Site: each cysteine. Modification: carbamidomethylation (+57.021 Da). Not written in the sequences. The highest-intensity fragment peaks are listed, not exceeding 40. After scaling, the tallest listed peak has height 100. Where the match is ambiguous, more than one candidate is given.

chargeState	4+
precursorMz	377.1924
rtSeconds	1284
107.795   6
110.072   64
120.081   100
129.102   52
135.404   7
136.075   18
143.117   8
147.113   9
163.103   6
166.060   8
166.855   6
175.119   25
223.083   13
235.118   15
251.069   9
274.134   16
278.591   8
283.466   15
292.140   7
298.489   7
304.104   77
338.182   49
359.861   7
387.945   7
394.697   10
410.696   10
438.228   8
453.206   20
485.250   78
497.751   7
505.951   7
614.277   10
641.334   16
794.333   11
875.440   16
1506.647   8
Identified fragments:
ion	m/z
y1 +R	175.119
y2 +Y	338.182
y3 +F	485.250
y5 +GV	641.334
y7 +PH	875.440
y7++	438.228
b5-NH3	614.277
b8-NH3++	453.206
int HP	235.118
int PHG	292.140
Imm-H	110.072
Imm-F	120.081
Imm-Y	136.075
Sequence: KFSMHPHGVFYR (high)
Monoisotopic mass: 1504.7398 Da; Mass error: +0.5 ppm; Share of listed intensity explained: 58%; Backbone bonds with an ion: 5 of 11; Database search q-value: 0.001; Protein: Uncharacterized protein (PMEA_00005962, A0AAU9WIG9); Residues: 126-137

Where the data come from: Source species: Pocillopora acuta. The sample: material: whole larvae (pool of 10); time: planula larva. Proteolysis: trypsin. Instrument used: Q Exactive HF. Fragmentation used: HCD.